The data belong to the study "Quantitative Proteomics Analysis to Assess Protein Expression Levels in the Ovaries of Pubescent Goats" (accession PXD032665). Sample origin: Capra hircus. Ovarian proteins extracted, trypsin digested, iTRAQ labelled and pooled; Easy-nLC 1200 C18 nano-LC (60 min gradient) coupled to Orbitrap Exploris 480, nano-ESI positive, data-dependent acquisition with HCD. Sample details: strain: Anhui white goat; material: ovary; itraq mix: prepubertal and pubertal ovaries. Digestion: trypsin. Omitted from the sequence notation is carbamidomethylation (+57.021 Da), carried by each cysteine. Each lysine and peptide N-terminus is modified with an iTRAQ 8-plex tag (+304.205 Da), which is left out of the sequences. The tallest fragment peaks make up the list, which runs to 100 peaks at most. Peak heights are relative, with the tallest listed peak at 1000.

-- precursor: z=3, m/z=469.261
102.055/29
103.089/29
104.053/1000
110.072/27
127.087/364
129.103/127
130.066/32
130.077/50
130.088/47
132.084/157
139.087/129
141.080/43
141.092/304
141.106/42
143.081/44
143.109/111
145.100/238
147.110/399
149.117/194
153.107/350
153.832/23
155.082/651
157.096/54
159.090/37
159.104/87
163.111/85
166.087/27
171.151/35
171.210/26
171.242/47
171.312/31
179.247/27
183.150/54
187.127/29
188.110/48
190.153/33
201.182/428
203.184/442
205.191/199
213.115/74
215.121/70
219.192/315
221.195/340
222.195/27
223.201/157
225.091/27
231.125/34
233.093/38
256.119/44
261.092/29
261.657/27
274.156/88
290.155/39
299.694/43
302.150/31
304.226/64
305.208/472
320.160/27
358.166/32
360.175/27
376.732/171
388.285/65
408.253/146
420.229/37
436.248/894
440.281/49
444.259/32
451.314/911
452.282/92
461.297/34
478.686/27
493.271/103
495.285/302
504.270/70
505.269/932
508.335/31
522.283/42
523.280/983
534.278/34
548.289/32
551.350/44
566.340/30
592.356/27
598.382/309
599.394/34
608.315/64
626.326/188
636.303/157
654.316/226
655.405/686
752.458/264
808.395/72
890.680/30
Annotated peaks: imm(M) = 104.053, int. PG-CO = 127.087, int. PG = 155.082, y2++ = 299.694, cleaved tag = 305.208, y4++ = 376.732, a1 = 408.253, b1 = 436.248, y1 = 451.314, a2 = 495.285, b2-H2O = 505.269, b2 = 523.280, y2 = 598.382, a3 = 626.326, b3-H2O = 636.303, b3 = 654.316, y3 = 655.405, y4 = 752.458, b5 = 808.395
First choice: MSMPGFK 0.99
PTMs: only the fixed ones; Molecular formula: C49[13C]14H104N14[15N]2O15S2; Monoisotopic mass: 1404.7719 Da; Intensity explained: 58%; Bonds covered: 6 of 6; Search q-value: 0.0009; Precursor neutral mass: 1404.761 Da